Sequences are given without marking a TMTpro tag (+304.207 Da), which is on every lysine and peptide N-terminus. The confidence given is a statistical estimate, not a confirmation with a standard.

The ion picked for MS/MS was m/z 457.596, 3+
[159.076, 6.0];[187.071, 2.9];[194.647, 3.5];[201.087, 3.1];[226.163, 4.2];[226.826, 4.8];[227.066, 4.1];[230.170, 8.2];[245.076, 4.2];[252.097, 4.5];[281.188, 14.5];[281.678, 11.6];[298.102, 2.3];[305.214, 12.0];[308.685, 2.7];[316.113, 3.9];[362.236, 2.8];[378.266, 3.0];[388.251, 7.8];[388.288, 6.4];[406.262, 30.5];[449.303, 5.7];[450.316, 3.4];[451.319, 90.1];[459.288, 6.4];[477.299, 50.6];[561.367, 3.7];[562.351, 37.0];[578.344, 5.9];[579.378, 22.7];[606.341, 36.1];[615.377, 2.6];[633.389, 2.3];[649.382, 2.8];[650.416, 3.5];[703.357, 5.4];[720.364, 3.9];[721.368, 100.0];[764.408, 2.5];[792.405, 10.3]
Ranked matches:
1) TAEDAQK: very high
Intensity explained: 87% | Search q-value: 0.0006 | Precursor neutral mass: 1369.766 Da
Ion assignments:
[159.076, 6.0] <internal DA-CO>;[187.071, 2.9] <internal DA>;[194.647, 3.5] <none>;[201.087, 3.1] <internal AE>;[226.163, 4.2] <y1++>;[226.826, 4.8] <none>;[227.066, 4.1] <internal ED-H2O>;[230.170, 8.2] <none>;[245.076, 4.2] <internal ED>;[252.097, 4.5] <none>;[281.188, 14.5] <none>;[281.678, 11.6] <y2-NH3++>;[298.102, 2.3] <internal AED-H2O>;[305.214, 12.0] <whole tag>;[308.685, 2.7] <none>;[316.113, 3.9] <internal AED>;[362.236, 2.8] <none>;[378.266, 3.0] <a1+>;[388.251, 7.8] <none>;[388.288, 6.4] <none>;[406.262, 30.5] <b1+>;[449.303, 5.7] <a2+>;[450.316, 3.4] <none>;[451.319, 90.1] <y1+>;[459.288, 6.4] <b2-H2O+>;[477.299, 50.6] <b2+>;[561.367, 3.7] <y2-H2O+>;[562.351, 37.0] <y2-NH3+>;[578.344, 5.9] <a3+>;[579.378, 22.7] <y2+>;[606.341, 36.1] <b3+>;[615.377, 2.6] <none>;[633.389, 2.3] <y3-NH3+>;[649.382, 2.8] <none>;[650.416, 3.5] <y3+>;[703.357, 5.4] <b4-H2O+>;[720.364, 3.9] <none>;[721.368, 100.0] <b4+>;[764.408, 2.5] <a5+>;[792.405, 10.3] <b5+>

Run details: Protease: trypsin. MS instrument: Orbitrap Fusion Lumos.